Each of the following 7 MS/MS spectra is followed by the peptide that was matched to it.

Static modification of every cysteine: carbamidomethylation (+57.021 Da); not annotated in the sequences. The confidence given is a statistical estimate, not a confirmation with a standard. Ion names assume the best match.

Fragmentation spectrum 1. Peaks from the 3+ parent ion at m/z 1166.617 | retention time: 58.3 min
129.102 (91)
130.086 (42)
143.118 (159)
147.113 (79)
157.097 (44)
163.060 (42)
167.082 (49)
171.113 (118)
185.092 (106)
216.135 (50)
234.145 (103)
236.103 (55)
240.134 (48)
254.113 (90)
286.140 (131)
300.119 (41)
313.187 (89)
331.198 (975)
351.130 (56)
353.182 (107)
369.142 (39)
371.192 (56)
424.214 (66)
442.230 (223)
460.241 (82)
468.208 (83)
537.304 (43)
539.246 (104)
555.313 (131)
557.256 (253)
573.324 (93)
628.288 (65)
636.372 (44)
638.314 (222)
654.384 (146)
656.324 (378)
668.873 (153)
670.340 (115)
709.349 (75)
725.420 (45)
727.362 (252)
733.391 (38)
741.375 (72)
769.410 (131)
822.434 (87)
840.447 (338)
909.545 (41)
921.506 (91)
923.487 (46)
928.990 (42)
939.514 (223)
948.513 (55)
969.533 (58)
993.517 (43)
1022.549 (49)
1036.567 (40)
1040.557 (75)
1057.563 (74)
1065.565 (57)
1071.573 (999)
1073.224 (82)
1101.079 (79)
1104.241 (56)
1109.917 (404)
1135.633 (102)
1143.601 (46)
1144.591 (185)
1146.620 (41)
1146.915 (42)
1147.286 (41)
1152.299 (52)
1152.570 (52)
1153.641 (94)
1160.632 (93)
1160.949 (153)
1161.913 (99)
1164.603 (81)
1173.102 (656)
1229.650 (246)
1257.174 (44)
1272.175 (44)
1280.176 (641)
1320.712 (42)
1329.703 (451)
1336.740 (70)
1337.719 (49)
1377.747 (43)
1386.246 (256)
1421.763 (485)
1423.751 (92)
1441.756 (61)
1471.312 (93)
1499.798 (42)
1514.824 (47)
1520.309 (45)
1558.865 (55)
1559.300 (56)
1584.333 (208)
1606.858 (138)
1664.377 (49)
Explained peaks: 129.102 is y_1-H2O, 130.086 is y_1-NH3, 143.118 is a_2, 147.113 is y_1, 157.097 is y_3-H2O(2+), 167.082 is int PS-H2O, 171.113 is b_2, 185.092 is int PS, 216.135 is y_2-H2O, 234.145 is y_2, 286.140 is b_3, 300.119 is int DPS, 313.187 is y_3-H2O, 331.198 is y_3, 371.192 is int PSSV, 442.230 is y_4-H2O, 460.241 is y_4, 539.246 is b_6-H2O, 555.313 is y_5-H2O, 557.256 is b_6, 573.324 is y_5, 638.314 is b_7-H2O, 656.324 is b_7, 668.873 is y_12(2+), 709.349 is b_8-H2O, 727.362 is b_8, 733.391 is y_13(2+), 822.434 is b_9-H2O, 840.447 is b_9, 921.506 is b_10-H2O, 928.990 is y_16(2+), 939.514 is b_10, 969.533 is y_8, 993.517 is y_17(2+), 1022.549 is b_11-H2O, 1040.557 is b_11, 1057.563 is y_18(2+), 1071.573 is y_30(3+), 1101.079 is y_19(2+), 1109.917 is y_31(3+), 1135.633 is b_12-H2O, 1144.591 is y_20(2+), 1153.641 is b_12, 1160.949 is p-NH3(3+), 1173.102 is y_21(2+), 1229.650 is y_22(2+), 1280.176 is y_23(2+), 1329.703 is y_24(2+), 1336.740 is y_12, 1386.246 is y_25(2+), 1421.763 is y_26(2+), 1514.824 is y_28(2+), 1584.333 is b_30(2+), 1606.858 is y_30(2+), 1664.377 is y_31(2+)
Sequence: AVDPSSVALVTLGSSKEMLFEGGPRPWILEPSK
Certainty: very strong, 99%
Mods: none
Backbone bonds with an ion: 23 of 32
Protein's organism: Homo sapiens

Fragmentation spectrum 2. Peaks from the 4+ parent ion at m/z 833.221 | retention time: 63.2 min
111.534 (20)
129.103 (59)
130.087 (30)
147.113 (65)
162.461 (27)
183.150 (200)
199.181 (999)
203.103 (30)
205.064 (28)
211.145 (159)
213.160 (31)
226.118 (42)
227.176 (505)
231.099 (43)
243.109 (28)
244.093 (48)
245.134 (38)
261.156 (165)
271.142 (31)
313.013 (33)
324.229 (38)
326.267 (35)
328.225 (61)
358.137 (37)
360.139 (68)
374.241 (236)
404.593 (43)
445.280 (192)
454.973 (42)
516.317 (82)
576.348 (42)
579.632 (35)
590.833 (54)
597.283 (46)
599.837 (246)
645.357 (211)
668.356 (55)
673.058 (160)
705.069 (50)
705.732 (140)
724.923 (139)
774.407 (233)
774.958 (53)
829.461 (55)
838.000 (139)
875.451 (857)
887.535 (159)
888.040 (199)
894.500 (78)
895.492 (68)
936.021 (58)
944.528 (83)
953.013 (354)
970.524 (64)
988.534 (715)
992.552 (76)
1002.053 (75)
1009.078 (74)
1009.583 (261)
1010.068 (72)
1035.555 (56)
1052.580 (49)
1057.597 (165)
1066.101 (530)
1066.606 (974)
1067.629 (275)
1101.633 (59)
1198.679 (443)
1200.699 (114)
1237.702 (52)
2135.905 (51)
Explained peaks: 129.103 is y_1-H2O, 130.087 is y_1-NH3, 147.113 is y_1, 183.150 is int PL-CO, 199.181 is a_2, 203.103 is int TT, 211.145 is int PL, 213.160 is int IV, 227.176 is b_2, 231.099 is int TE, 244.093 is int NE, 245.134 is int ML, 261.156 is y_2, 324.229 is int PLL, 328.225 is b_3, 358.137 is int NEN, 360.139 is int TEE, 374.241 is y_3, 445.280 is y_4, 516.317 is y_5, 590.833 is y_11-H2O(2+), 599.837 is y_11(2+), 645.357 is y_6, 673.058 is b_18(3+), 774.407 is y_7, 838.000 is b_15(2+), 875.451 is y_8, 887.535 is b_16(2+), 888.040 is b_16(2+)+i, 894.500 is b_8, 970.524 is y_9-H2O, 988.534 is y_9, 1009.078 is b_18(2+), 1009.583 is b_18(2+)+i, 1057.597 is b_19-NH3(2+), 1066.101 is b_19(2+), 1066.606 is b_19(2+)+i, 1101.633 is y_10, 1198.679 is y_11, 1200.699 is b_11-H2O
Sequence: IITTTNLHPVKIVMLVNENPLLTEEAALNK via the M+1 peak
Certainty: strong, 90%
Mods: none
Backbone bonds with an ion: 17 of 29
Protein's organism: Homo sapiens

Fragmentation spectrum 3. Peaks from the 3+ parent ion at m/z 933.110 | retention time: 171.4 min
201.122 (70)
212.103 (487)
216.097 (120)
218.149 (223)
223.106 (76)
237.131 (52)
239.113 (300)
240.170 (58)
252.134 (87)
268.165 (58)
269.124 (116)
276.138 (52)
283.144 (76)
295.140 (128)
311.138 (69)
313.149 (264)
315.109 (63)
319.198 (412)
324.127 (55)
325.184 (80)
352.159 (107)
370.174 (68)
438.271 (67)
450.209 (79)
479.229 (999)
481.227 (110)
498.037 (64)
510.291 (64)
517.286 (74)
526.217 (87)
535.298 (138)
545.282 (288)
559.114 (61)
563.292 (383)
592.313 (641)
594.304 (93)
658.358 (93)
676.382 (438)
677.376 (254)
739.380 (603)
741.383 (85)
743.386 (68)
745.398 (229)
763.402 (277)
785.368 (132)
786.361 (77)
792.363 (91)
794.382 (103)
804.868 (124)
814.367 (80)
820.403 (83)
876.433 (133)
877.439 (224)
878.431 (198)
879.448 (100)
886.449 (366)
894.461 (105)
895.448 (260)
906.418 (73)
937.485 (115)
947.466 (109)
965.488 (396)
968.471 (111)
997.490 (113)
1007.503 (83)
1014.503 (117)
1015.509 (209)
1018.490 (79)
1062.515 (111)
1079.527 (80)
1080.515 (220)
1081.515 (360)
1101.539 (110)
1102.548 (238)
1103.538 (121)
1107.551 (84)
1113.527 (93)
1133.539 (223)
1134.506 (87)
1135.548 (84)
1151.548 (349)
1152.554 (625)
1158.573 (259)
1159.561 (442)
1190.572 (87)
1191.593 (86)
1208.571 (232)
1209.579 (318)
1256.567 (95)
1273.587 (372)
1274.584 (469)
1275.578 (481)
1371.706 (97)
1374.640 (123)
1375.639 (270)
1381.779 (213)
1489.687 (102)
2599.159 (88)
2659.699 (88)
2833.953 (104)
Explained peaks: 201.122 is y_2-NH3, 218.149 is y_2, 239.113 is b_2, 269.124 is int GPN, 295.140 is int PNT-H2O, 313.149 is int PNT, 319.198 is y_3, 370.174 is int GPNT, 479.229 is y_4, 592.313 is y_5, 739.380 is y_6, 886.449 is y_7, 997.490 is y_8-NH3, 1014.503 is y_8, 1101.539 is y_9, 1158.573 is y_10
Sequence: HTGSGILSM[Oxidation]ANAGPNTNGSQFFICTAK
Certainty: strong, 90%
Mods: oxidation on M9
Backbone bonds with an ion: 10 of 26

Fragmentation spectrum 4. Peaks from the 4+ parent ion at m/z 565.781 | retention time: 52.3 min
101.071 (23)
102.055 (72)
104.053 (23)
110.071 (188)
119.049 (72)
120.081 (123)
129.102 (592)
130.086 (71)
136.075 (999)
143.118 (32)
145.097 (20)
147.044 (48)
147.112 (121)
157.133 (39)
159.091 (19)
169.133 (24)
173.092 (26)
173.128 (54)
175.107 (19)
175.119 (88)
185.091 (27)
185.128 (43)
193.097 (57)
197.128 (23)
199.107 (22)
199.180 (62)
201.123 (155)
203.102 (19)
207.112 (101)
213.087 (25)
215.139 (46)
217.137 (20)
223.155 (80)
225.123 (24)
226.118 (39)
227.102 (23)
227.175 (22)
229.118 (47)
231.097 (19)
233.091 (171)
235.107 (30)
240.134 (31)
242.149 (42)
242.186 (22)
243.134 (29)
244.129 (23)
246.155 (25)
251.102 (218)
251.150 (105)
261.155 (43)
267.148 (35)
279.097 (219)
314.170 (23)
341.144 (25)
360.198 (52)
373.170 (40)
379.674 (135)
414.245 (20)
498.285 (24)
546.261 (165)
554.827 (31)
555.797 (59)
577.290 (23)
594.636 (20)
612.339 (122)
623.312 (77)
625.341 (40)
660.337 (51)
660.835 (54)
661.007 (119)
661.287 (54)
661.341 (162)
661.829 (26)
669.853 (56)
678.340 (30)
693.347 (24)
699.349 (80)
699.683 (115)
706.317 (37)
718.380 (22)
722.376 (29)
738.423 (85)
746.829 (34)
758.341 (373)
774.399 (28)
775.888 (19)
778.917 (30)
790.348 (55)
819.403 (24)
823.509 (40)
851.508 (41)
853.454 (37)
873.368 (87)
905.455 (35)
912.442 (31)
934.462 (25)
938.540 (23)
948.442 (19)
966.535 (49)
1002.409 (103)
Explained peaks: 102.055 is E immonium, 136.075 is Y immonium, 175.119 is y_1, 246.155 is y_2, 251.102 is a_2, 279.097 is b_2, 360.198 is y_3, 373.170 is int KED, 379.674 is y_7(2+), 414.245 is int LSGR, 546.261 is y_5, 623.312 is y_17(3+), 661.007 is y_18(3+), 661.287 is y_6, 661.341 is y_18(3+)+i, 699.349 is y_19(3+), 699.683 is y_19(3+)+i, 758.341 is y_7, 873.368 is y_8, 934.462 is y_17(2+), 1002.409 is y_9
Sequence: YDLSGRPLNIKEDPDGENAR via the M+1 peak
Certainty: strong, 90%
Mods: none
Backbone bonds with an ion: 11 of 19
Protein's organism: Homo sapiens

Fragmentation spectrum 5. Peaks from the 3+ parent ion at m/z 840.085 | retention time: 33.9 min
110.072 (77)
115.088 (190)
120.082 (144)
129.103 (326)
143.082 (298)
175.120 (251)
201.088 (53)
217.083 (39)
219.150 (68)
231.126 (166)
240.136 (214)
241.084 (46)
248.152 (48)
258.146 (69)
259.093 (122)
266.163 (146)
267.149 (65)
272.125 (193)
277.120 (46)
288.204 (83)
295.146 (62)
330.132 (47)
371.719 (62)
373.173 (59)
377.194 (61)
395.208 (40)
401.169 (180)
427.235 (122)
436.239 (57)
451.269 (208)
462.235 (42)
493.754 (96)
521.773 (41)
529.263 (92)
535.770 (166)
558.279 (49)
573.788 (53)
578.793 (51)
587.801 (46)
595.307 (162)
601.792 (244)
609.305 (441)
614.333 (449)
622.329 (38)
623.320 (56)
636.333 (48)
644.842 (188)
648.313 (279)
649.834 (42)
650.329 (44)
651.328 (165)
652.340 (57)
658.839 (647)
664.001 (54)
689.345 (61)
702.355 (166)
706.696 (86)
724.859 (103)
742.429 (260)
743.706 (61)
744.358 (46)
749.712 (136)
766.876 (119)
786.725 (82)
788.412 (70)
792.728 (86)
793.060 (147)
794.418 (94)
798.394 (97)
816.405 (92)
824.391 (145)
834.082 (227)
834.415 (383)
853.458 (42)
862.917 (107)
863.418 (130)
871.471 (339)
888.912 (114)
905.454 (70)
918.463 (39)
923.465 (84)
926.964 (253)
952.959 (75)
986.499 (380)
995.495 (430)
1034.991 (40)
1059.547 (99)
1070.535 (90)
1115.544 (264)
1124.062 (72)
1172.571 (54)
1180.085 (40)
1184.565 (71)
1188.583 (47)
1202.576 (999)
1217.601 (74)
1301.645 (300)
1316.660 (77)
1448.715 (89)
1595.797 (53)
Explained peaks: 110.072 is H immonium, 115.088 is a_2, 120.082 is F immonium, 143.082 is b_2, 175.120 is y_1, 201.088 is int AE, 217.083 is int SE, 240.136 is int EK-H2O, 241.084 is int EE-H2O, 258.146 is int EK, 259.093 is int EE, 266.163 is int KH, 267.149 is int FF-CO, 272.125 is b_3, 277.120 is int EF, 288.204 is y_2, 295.146 is int FF, 330.132 is int AEE, 371.719 is y_5(2+), 373.173 is a_4, 377.194 is int EKH-H2O, 395.208 is int EKH, 401.169 is b_4, 427.235 is y_6-H2O(2+), 436.239 is y_6(2+), 451.269 is y_3, 462.235 is b_8(2+), 493.754 is y_7(2+), 529.263 is b_5, 535.770 is b_9(2+), 558.279 is y_8(2+), 601.792 is y_9(2+), 609.305 is b_10(2+), 614.333 is y_4, 648.313 is b_6-H2O, 649.834 is b_11-H2O(2+), 650.329 is b_11-NH3(2+), 651.328 is y_10(2+), 658.839 is b_11(2+), 702.355 is b_12(2+), 724.859 is y_11(2+), 742.429 is y_5, 749.712 is y_17(3+), 766.876 is b_13(2+), 792.728 is y_18(3+), 793.060 is y_18(3+)+i, 794.418 is b_7, 798.394 is y_12(2+), 816.405 is y_19(3+), 824.391 is b_14(2+), 834.082 is p-H2O(3+), 834.415 is p-NH3(3+), 853.458 is y_6-H2O, 862.917 is y_13(2+), 863.418 is y_13(2+)+i, 871.471 is y_6, 888.912 is b_15(2+), 905.454 is b_8-H2O, 923.465 is b_8, 926.964 is y_14(2+), 952.959 is b_16(2+), 986.499 is y_7, 995.495 is y_15(2+), 1059.547 is y_16(2+), 1070.535 is b_9, 1115.544 is y_8, 1124.062 is y_17(2+), 1172.571 is b_19(2+), 1184.565 is y_9-H2O, 1188.583 is y_18(2+), 1202.576 is y_9, 1217.601 is b_10, 1301.645 is y_10, 1316.660 is b_11, 1448.715 is y_11, 1595.797 is y_12
Sequence: AAEEKHKEFFVSEDEKYYLR
Certainty: very strong, 99%
Mods: none
Backbone bonds with an ion: 19 of 19
Protein's organism: Homo sapiens

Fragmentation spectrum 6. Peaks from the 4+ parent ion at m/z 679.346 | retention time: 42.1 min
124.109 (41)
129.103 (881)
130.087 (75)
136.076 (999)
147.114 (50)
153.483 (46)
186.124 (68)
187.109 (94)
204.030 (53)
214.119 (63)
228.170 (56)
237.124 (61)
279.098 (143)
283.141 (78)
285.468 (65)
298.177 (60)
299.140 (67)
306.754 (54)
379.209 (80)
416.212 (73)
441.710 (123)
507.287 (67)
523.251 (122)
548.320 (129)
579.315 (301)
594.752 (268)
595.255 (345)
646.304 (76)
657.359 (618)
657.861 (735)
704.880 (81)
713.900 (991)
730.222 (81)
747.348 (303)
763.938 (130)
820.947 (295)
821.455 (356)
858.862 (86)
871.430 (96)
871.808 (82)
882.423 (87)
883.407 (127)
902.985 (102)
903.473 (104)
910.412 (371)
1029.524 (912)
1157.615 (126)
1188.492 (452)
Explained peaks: 129.103 is y_1-H2O, 130.087 is y_1-NH3, 136.076 is Y immonium, 147.114 is y_1, 228.170 is int VK, 279.098 is int YD, 283.141 is int PNA, 579.315 is y_10(2+), 595.255 is b_9(2+), 657.359 is y_12(2+), 657.861 is y_12(2+)+i, 713.900 is y_13(2+), 820.947 is y_15(2+), 821.455 is y_15(2+)+i, 1029.524 is y_9, 1157.615 is y_10
Sequence: [Acetyl]-M[Oxidation]VKETTYYDVLGVKPNATQEELK
Certainty: strong, 90%
Mods: acetylation on the N-terminus and oxidation on M1
Backbone bonds with an ion: 7 of 22
Protein's organism: Homo sapiens

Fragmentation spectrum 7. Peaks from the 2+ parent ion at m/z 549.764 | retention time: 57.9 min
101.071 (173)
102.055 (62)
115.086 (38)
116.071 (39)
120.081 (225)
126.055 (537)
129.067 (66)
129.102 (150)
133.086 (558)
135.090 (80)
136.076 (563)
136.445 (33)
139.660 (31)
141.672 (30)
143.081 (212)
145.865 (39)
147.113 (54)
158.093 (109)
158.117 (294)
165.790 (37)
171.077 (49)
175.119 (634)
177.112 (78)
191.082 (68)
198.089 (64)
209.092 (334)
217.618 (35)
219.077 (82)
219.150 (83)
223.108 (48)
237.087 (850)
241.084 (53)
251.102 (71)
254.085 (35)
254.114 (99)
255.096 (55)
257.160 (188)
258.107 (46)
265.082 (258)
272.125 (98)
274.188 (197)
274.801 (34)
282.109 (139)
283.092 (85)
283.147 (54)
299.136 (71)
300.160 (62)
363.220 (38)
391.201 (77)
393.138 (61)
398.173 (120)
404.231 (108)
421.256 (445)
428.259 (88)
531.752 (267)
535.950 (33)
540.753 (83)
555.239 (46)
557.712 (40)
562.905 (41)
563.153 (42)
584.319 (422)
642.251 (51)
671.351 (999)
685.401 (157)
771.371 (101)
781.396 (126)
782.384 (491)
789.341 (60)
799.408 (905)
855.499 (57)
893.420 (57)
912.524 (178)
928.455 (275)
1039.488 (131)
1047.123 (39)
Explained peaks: 101.071 is Q immonium, 102.055 is E immonium, 120.081 is F immonium, 136.076 is Y immonium, 143.081 is a_1, 158.093 is y_1-NH3, 171.077 is b_1, 175.119 is y_1, 223.108 is int SY-CO, 251.102 is int SY, 257.160 is y_2-NH3, 258.107 is int EQ, 272.125 is a_2, 274.188 is y_2, 282.109 is b_2-H2O, 283.092 is b_2-NH3, 391.201 is y_6-H2O(2+), 398.173 is int SYF, 404.231 is y_3-NH3, 421.256 is y_3, 584.319 is y_4, 671.351 is y_5, 781.396 is y_6-H2O, 782.384 is y_6-NH3, 799.408 is y_6, 928.455 is y_7
Sequence: [Acetyl]-QEQSYFVR
Certainty: very strong, 99%
Mods: acetylation on the N-terminus
Backbone bonds with an ion: 7 of 7
Protein's organism: Homo sapiens

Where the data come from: The sample is from Homo sapiens. The sample was digested using trypsin. Fragmentation type: HCD.